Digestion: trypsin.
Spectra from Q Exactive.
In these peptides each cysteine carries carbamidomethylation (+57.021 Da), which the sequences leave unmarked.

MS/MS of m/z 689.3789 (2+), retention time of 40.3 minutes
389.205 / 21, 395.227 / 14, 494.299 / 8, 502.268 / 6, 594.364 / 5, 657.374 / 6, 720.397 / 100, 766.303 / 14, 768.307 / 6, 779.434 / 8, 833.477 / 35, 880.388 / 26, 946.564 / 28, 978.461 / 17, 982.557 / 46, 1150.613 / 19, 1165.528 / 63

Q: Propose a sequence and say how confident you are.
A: {"GVAGM(+15.99)LLPEVFTK": "99%"}

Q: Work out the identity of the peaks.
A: 395.227 (y3), 494.299 (y4), 594.364 (b7-CH4SO), 657.374 (parent-CH4SO^2), 720.397 (y6), 833.477 (y7), 946.564 (y8), 1150.613 (y10)

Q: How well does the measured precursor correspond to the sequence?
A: The calculated m/z comes out at 689.3760, for an error of +4.3 ppm.

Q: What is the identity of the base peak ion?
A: Peak at m/z 720.397, assigned y6: the last 6 residues (PEVFTK), charge 1+.